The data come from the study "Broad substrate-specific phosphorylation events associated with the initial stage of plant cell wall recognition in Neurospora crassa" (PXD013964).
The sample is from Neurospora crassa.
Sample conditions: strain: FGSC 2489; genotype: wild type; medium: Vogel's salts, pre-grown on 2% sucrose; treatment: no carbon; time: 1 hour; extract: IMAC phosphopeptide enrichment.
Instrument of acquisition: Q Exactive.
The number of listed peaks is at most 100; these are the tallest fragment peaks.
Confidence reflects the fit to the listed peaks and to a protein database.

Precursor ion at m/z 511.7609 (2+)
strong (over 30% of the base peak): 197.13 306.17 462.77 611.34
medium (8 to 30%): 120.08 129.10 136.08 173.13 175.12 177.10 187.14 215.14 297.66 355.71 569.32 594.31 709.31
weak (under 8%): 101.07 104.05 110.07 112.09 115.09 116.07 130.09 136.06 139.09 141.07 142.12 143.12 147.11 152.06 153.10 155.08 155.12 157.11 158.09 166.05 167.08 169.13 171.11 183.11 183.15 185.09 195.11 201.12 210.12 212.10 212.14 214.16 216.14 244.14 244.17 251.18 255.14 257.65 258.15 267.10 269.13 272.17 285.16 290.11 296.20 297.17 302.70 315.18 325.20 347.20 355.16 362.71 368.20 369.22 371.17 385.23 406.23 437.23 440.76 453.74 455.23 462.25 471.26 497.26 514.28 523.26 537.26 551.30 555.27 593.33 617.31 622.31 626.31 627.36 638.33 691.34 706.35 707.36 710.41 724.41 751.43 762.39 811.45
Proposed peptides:
- ITVPGGRS[+79.9663]R [99%]
Molecular formula: C39H72N15O15P
Monoisotopic mass: 1021.5070 Da
Mass error: +0.2 ppm
Explained intensity: 55%
Bond coverage: 3 of 8
Neutral mass: 1021.507 Da
Residues whose order the peaks leave open: I1-T2, P4-S8
What each peak is: 112.09 [Imm-R-NH3] | 155.08 [int PG] | 157.11 [y1-H2O] | 158.09 [y1-NH3] | 173.13 [int TV-CO] | 175.12 [y1] | 183.11 [int TV-H2O] | 187.14 [a2] | 197.13 [b2-H2O] | 201.12 [int TV] | 212.10 [int PGG] | 215.14 [b2] | 244.14 [y2-H3PO4] | 257.65 [y5-H3PO4^2] | 296.20 [b3-H2O] | 306.17 [y6-H3PO4^2] | 355.16 [y6^2] | 355.71 [y7-H3PO4^2] | 368.20 [int PGGR] | 406.23 [y8-H3PO4^2] | 462.77 [p-H3PO4^2] | 514.28 [y5-H3PO4] | 611.34 [y6-H3PO4] | 709.31 [y6] | 811.45 [y8-H3PO4]